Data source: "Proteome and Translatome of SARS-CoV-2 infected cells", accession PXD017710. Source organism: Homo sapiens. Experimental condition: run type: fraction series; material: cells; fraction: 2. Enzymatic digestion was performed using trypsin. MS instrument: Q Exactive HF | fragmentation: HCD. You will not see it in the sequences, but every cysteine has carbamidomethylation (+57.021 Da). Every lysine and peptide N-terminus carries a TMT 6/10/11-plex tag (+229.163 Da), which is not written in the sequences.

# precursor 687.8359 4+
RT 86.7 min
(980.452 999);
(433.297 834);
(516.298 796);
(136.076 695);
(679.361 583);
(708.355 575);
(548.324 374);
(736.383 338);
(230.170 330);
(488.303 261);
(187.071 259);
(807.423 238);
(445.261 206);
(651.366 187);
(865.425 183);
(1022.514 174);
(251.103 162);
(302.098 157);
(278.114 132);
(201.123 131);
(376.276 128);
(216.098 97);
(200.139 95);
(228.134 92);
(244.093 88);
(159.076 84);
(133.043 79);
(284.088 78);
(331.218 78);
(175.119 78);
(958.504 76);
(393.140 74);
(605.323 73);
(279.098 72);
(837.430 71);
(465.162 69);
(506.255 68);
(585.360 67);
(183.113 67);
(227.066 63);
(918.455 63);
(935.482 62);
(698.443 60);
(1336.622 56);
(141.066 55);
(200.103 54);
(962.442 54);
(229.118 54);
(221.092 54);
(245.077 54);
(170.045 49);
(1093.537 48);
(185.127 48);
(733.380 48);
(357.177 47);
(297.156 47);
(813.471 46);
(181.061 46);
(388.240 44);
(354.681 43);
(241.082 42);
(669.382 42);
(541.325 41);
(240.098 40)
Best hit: TGGAYGEDLGADYNLSQVCDGK
ID confidence: 99%
Competing matches: n/a
Formula: C111[13C]8H184N28[15N]2O42S; Intensity explained: 91%; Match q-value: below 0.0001; Species: Homo sapiens; Neutral mass: 2747.314 Da; Residues whose order the peaks leave open: G10-D12, Y13-L15
Annotated peaks:
376.276  y1 +K
433.297  y2 +G
548.324  y3 +D
708.355  y4 +C
354.681  y4^2
807.423  y5 +V
935.482  y6 +Q
1022.514  y7 +S
331.218  b1 +T
388.240  b2 +G
445.261  b3 +G
516.298  b4 +A
679.361  b5 +Y
736.383  b6 +G
865.425  b7 +E
980.452  b8 +D
1093.537  b9 +L
1336.622  b12 +GAD
918.455  y6-17
962.442  b8-18
488.303  a4
651.366  a5
837.430  a7
159.076  int(GE-28)
183.113  int(LS-18)
187.071  int(GE)
200.139  int(NL-28)
201.123  int(LS)
216.098  int(SQ)
221.092  int(YG)
227.066  int(ED-18)
228.134  int(NL)
229.118  int(DL)
244.093  int(GAD)
245.077  int(ED)
251.103  int(DY-28)
278.114  int(YN)
279.098  int(DY)
284.088  int(GED-18)
302.098  int(GED)
357.177  int(DLGA)
393.140  int(DYN)
465.162  int(YGED)
133.043  imm C(cam)
136.076  imm Y
230.170  intact tag